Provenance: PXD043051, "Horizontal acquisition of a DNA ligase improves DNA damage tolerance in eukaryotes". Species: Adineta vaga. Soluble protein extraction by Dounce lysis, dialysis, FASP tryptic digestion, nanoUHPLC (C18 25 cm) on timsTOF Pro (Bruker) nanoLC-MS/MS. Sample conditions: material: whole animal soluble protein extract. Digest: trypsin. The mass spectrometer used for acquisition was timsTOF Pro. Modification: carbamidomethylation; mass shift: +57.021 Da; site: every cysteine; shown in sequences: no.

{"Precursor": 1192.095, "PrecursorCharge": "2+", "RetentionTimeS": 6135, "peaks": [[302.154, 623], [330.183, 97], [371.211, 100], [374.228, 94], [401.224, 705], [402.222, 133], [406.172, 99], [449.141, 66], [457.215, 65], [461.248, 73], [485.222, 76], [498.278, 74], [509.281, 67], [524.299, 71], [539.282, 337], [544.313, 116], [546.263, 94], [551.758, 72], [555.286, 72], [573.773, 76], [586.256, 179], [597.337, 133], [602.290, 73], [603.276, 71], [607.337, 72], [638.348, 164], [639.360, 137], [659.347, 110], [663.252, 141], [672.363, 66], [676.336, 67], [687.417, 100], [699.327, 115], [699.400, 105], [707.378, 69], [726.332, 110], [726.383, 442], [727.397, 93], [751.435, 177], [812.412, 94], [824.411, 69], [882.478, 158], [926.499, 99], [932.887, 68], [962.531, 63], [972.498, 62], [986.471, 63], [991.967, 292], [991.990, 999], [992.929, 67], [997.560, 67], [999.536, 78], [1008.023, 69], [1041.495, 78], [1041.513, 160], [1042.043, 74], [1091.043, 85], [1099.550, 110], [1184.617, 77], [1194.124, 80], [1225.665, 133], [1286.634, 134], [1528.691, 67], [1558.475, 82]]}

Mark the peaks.
302.154 b3 | 330.183 int. MVV | 401.224 b4 | 498.278 b5 | 539.282 y5 | 586.256 int. PDIEM | 638.348 y6 | 726.383 b7 | 751.435 y7 | 882.478 y8 | 986.471 b9 | 991.990 y17(2+) | 1041.513 y18(2+) | 1091.043 y19(2+) | 1099.550 b10

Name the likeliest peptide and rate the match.
- AMVVPDIEMICEIMLVTSGFK	99%

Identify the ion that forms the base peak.
The peak at m/z 991.990 is y17(2+): the last 17 residues (PDIEMICEIMLVTSGFK), charge 2+.

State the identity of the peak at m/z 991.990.
m/z 991.990, ion y17(2+), the last 17 residues (PDIEMICEIMLVTSGFK), charge 2+.

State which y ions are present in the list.
y5, y6, y7, y8, y17, y18 and y19.

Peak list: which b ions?
b3, b4, b5, b7, b9 and b10.